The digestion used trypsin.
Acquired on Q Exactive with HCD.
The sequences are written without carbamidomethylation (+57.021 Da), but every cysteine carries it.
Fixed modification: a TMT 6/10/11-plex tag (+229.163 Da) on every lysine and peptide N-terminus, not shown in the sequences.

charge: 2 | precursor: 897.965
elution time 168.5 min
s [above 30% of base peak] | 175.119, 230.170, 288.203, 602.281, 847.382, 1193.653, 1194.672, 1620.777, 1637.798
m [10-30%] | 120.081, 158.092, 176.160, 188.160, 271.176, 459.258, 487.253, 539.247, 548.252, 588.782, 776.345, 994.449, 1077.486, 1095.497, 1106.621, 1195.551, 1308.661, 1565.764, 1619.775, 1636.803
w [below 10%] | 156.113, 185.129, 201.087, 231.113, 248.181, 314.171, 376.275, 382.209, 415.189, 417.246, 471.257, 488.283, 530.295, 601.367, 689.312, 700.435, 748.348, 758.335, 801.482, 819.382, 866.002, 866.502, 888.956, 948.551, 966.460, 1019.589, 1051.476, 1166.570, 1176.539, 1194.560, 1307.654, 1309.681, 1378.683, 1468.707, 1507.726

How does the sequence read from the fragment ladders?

The precursor has m/z 897.965 and charge 2+, which gives a neutral mass of 1793.915 Da.

From the C-terminus, the y series, with water plus one proton (19.018) as its origin:
y1 175.119: +156.101 = R
y2 288.203: +113.084 = L/I
y3 417.246: +129.043 = E
y4 488.283: +71.037 = A
y5 601.367: +113.084 = L/I
y6 700.435: +99.068 = V
y7 801.482: +101.047 = T
y8 948.551: +147.069 = F
y9 1019.589: +71.038 = A
y10 1106.621: +87.032 = S
y11 1193.653: +87.032 = S
y13 1468.707: +275.054 = a gap that fits C(+57.02) + D (order open)
Gap from the last y ion to MH+: 326.22 = P with the terminal +229.16

b series read N-terminus first; origin at a proton (1.007):
b2 487.253: +486.246 = a gap that fits C(+57.02) + P, or E + Q, after taking off the terminal +229.16 (order open)
b3 602.281: +115.028 = D
b4 689.312: +87.031 = S
b5 776.345: +87.033 = S
b6 847.382: +71.037 = A
b7 994.449: +147.067 = F
b8 1095.497: +101.048 = T
b9 1194.560: +99.063 = V
b10 1307.654: +113.094 = L/I
b11 1378.683: +71.029 = A
b12 1507.726: +129.043 = E
Gap from the last b ion to MH+ - H2O: 269.19 = a gap that fits L/I + R (order open)

Given the precursor mass, the b ion at 487.253 and the y ion at 1468.707 break bonds that are 160.03 apart: C(+57.02)

Matched to PCDSSAFTVLAELR, 1793.918 Da calc. The steps do not tell L from I, so the letters chosen there are not shown by the ladders.

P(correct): 99%
Peak assignments:
| m/z | ion |
|---|---|
| 120.081 | immonium F |
| 158.092 | y1-NH3 |
| 175.119 | y1 |
| 185.129 | int(LA) |
| 201.087 | int(AE) |
| 230.170 | tag ion |
| 271.176 | y2-NH3 |
| 288.203 | y2 |
| 314.171 | int(LAE) |
| 417.246 | y3 |
| 459.258 | a2 |
| 471.257 | y4-NH3 |
| 487.253 | b2 |
| 488.283 | y4 |
| 601.367 | y5 |
| 602.281 | b3 |
| 689.312 | b4 |
| 700.435 | y6 |
| 748.348 | a5 |
| 758.335 | b5-H2O |
| 776.345 | b5 |
| 801.482 | y7 |
| 819.382 | a6 |
| 847.382 | b6 |
| 888.956 | parent-H2O++ |
| 948.551 | y8 |
| 966.460 | a7 |
| 994.449 | b7 |
| 1019.589 | y9 |
| 1077.486 | b8-H2O |
| 1095.497 | b8 |
| 1106.621 | y10 |
| 1166.570 | a9 |
| 1193.653 | y11 |
| 1194.560 | b9 |
| 1307.654 | b10 |
| 1308.661 | b10 isotope |
| 1378.683 | b11 |
| 1468.707 | y13 |
| 1507.726 | b12 |